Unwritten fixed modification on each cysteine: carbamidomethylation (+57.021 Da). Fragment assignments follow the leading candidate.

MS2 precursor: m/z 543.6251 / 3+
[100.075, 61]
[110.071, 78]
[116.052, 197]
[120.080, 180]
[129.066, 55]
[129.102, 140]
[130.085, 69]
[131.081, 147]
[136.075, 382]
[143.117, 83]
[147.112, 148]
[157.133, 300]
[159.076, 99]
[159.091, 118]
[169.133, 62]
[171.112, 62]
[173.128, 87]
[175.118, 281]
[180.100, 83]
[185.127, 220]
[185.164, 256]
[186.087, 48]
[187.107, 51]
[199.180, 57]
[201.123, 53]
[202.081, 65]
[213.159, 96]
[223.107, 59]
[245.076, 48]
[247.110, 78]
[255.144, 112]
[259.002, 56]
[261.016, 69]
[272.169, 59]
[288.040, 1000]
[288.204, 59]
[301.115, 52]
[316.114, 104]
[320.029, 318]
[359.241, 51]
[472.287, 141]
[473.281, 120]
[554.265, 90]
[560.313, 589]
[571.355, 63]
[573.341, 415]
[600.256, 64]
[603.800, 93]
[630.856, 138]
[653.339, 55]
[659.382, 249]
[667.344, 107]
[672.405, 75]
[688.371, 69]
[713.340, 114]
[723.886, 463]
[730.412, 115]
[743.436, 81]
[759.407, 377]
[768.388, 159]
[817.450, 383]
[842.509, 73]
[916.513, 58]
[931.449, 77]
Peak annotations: 175.12 (y1 +R), 288.20 (y2 +I), 359.24 (y3 +A), 473.28 (y4 +N), 560.31 (y5 +S), 659.38 (y6 +V), 730.41 (y7 +A), 817.45 (y8 +S), 916.51 (y9 +V), 213.16 (b2 +VI), 713.34 (b7), 185.16 (a2), 301.12 (internal GQD), 316.11 (internal DEA)
Candidates, best first:
  VIGQDEAVSAVSNAIR - secure
PTMs: none; Mass error: +0.3 ppm; Backbone bonds with an ion: 10 of 15; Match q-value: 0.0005; Residues the ladder does not order: V1-I2, G3-A7

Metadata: For digestion, trypsin was used. The spectra were recorded on Q Exactive HF-X.